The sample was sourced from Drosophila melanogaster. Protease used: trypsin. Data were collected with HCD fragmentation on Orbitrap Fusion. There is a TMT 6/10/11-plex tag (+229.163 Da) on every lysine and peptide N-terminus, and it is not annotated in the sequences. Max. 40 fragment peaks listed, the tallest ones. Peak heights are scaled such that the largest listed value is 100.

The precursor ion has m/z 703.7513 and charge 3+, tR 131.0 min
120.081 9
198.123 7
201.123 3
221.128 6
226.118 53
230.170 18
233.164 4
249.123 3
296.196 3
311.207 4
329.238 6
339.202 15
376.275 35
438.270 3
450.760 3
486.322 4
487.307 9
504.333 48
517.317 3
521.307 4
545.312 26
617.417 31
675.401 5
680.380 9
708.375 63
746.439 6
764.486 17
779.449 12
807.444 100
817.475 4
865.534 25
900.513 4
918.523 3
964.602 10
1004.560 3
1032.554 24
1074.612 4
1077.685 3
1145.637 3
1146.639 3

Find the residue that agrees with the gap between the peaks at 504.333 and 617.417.
Gap of 113.084 observed, consistent with residue mass 113.084 for leucine or isoleucine (L/I).

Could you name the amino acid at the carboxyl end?
K, lysine.

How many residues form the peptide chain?
Number of residues: 14.

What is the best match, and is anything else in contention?
VSEYVPQIVTFIQK
Assignment confidence: 0.99

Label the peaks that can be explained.
807.44 [b5+]; 708.38 [b4+]; 226.12 [int. PQ]; 504.33 [y2+]; 376.28 [y1+]; 617.42 [y3+]; 545.31 [b3+]; 865.53 [y5+]; 1032.55 [b7+]; 230.17 [tag ion]; 764.49 [y4+]; 339.20 [int. PQI]; 779.45 [a5+]; 964.60 [y6+]; 487.31 [y2-NH3+]; 680.38 [a4+]; 120.08 [F immonium]; 198.12 [int. PQ-CO]; 221.13 [int. TF-CO]; 329.24 [b1+]; 486.32 [y2-H2O+]; 249.12 [int. TF]; 1004.56 [a7+]; 1146.64 [b8+ isotope]; 1077.69 [y7+]; 201.12 [int. VT]; 438.27 [int. VPQI]; 1145.64 [b8+]; 517.32 [a3+]

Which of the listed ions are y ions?
y1, y2, y3, y4, y5, y6 and y7.

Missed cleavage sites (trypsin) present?
No missed cleavages.